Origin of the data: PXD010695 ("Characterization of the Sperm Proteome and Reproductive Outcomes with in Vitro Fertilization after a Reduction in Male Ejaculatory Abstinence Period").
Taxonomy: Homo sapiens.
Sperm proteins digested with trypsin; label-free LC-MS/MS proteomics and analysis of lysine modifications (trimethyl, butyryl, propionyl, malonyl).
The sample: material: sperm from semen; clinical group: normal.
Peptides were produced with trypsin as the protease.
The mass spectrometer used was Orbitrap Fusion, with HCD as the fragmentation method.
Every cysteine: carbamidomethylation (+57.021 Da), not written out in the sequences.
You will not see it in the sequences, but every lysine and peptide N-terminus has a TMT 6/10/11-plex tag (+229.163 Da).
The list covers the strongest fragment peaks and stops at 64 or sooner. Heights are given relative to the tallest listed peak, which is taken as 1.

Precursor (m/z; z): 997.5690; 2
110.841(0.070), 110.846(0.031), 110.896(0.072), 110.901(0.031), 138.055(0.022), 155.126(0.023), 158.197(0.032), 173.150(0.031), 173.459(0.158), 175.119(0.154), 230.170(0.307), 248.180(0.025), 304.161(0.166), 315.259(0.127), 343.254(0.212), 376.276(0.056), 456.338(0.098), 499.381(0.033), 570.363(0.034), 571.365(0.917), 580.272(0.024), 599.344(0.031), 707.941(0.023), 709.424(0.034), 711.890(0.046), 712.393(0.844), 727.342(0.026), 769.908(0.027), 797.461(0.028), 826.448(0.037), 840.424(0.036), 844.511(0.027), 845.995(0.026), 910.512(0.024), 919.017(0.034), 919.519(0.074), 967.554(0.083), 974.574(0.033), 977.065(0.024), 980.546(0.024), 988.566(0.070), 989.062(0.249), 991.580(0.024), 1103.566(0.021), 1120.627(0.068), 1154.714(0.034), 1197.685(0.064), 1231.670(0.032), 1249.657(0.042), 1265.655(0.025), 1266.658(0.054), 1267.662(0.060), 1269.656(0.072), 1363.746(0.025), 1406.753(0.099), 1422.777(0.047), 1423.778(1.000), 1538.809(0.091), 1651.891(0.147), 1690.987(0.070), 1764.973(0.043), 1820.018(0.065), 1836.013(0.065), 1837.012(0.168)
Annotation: 175.119 y1 +R, 304.161 y2 +E, 580.272 y4 +FE, 727.342 y5 +F, 840.424 y6 +L, 1197.685 y7 +K, 599.344 y7++, 1423.778 y9 +PE, 712.393 y9++, 1538.809 y10 +D, 769.908 y10++, 1651.891 y11 +L, 826.448 y11++, 343.254 b1 +I, 456.338 b2 +L, 571.365 b3 +D, 797.461 b5 +PE, 1154.714 b6 +K, 707.941 b8++ +LF, 1690.987 b10 +FE, 845.995 b10++, 1820.018 b11 +E, 910.512 b11++, 1406.753 y9-NH3, 315.259 a1, 988.566 precursor-H2O++, 989.062 precursor-NH3++, 844.511 internal PEKLF, 991.580 internal PEKLFF, 230.170 tag ion
Hits:
  ILDPEKLFFEER - almost certain, 99%
Chemical formula: C88[13C]8H150N18[15N]2O25
Precursor error: -2.8 ppm
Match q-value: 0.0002
Protein match: N-acetylglucosamine-6-phosphate deacetylase (AMDHD2, Q9Y303)
Position in protein: 38-49
Species: Homo sapiens
Observed mass: 1993.123 Da
Order taken from the database: P4-E5, F9-E10